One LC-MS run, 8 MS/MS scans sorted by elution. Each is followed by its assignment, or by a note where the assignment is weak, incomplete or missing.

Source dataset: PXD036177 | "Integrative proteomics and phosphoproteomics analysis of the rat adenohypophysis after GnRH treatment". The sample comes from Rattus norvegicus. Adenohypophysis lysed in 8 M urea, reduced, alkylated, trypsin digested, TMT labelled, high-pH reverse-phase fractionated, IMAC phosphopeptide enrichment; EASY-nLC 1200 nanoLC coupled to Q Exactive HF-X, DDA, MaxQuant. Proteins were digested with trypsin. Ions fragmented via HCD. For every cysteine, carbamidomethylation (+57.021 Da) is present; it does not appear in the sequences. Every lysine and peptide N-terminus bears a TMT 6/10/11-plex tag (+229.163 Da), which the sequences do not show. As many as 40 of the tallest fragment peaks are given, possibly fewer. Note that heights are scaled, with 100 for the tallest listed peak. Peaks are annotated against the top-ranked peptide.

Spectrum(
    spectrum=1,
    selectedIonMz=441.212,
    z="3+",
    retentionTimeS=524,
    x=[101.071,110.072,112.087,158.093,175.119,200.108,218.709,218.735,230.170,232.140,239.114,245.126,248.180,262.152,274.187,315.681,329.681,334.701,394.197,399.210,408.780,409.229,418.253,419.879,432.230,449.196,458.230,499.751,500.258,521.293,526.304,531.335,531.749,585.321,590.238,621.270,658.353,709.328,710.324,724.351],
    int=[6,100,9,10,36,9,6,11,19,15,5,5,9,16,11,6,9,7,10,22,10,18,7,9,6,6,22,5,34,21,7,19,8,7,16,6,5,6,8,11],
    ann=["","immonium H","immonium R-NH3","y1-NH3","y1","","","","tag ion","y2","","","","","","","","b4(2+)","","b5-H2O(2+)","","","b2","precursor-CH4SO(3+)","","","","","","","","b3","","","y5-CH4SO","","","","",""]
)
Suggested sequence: TSLHM(+15.99)CDGR (prob. 99%)
Explained intensity: 49%

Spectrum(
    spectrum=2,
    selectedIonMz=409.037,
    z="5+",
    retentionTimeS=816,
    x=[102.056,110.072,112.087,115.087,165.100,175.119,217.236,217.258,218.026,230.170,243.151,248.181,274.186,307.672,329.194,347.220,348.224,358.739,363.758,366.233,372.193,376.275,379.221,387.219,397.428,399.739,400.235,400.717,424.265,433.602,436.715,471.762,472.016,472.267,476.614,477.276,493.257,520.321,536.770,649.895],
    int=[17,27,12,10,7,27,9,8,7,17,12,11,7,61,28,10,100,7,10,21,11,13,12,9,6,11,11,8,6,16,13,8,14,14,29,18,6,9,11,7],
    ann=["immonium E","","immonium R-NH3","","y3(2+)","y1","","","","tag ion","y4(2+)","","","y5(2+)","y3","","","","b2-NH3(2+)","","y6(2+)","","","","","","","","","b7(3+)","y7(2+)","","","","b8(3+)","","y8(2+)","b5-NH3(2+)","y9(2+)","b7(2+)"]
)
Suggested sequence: KRPESLEEERPGR (prob. 99%)
Explained intensity: 46%

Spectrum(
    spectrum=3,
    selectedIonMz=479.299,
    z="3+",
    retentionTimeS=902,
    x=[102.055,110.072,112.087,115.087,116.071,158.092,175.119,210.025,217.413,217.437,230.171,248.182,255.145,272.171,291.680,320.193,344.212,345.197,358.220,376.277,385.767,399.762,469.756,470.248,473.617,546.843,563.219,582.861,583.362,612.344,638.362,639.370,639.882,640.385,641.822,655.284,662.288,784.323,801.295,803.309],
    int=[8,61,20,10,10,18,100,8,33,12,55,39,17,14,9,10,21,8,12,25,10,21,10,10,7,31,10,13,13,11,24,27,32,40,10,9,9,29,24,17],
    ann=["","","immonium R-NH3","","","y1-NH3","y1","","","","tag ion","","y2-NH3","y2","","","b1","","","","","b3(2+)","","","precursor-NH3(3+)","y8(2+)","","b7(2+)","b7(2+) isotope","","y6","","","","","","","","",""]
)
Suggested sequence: NPKPPTAPR (prob. 98%)
Explained intensity: 42%
Species: Rattus norvegicus

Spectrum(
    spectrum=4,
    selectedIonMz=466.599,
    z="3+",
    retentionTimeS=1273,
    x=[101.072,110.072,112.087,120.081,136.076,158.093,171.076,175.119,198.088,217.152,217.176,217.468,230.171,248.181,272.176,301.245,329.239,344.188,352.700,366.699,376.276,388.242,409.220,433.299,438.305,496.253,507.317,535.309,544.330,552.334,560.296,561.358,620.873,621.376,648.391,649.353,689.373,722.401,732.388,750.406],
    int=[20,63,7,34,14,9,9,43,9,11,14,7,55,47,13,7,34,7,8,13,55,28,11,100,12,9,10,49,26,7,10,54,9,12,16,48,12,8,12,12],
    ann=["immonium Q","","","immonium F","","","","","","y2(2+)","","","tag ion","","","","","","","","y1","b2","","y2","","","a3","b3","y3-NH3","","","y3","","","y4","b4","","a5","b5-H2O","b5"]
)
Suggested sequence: TGFNTSQGK (prob. 99%)
Explained intensity: 58%
Species: Rattus norvegicus

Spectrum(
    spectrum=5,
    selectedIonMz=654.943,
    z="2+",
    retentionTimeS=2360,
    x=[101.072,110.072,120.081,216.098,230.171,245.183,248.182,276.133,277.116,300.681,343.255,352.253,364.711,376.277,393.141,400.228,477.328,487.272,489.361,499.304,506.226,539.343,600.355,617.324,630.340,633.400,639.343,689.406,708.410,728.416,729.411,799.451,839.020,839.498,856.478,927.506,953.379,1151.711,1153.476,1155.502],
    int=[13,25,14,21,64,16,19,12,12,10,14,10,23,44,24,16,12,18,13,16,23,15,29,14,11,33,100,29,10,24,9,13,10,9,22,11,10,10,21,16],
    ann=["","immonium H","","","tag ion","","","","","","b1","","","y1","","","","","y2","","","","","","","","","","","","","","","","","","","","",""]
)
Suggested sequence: ILNHLLK (prob. 40%); alternatively GIGHLLLK (prob. 15%); alternatively LHLGGLLK (prob. 5%); alternatively something unlisted (prob. 40%)
The evidence is split between these peptides.

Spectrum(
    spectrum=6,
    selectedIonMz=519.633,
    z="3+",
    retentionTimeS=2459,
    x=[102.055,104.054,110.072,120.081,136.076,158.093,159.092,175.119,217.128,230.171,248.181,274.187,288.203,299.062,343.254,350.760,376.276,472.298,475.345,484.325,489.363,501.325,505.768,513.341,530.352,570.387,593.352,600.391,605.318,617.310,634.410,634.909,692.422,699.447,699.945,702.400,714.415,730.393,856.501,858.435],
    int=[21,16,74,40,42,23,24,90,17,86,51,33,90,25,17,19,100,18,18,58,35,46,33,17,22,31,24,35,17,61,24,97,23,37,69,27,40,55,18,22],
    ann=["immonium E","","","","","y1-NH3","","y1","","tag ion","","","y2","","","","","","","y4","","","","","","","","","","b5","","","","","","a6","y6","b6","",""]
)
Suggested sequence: GADSGLLTEPVIR (prob. 99%)
Explained intensity: 35%

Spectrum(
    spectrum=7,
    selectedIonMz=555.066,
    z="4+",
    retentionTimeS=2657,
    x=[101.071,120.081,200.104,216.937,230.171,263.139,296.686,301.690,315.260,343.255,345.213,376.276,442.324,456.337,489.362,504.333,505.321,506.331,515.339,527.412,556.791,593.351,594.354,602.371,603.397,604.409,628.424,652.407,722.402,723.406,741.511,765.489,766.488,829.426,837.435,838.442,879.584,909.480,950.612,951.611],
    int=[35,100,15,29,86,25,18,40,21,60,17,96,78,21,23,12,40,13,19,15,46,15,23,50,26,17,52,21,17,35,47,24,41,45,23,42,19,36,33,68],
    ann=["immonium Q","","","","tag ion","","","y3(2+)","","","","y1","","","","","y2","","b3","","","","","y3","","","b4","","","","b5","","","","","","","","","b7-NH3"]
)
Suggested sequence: VSVLIVQQTDTSDPEK (prob. 90%)
Explained intensity: 37%
Species: Rattus norvegicus

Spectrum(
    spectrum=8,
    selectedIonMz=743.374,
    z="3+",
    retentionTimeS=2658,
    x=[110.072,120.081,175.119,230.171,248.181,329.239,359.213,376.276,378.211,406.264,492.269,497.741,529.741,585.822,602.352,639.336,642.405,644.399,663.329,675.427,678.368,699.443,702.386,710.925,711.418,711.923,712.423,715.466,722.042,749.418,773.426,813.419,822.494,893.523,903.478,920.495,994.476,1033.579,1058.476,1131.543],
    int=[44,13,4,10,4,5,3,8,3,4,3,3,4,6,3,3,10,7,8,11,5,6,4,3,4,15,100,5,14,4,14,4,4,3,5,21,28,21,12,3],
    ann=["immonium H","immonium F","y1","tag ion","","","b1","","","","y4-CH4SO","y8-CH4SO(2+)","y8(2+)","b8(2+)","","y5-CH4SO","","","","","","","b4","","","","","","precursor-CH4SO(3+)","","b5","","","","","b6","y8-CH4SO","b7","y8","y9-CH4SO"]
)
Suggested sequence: EELTAFLHPEEFPHM(+15.99)R (prob. 90%)
Explained intensity: 49%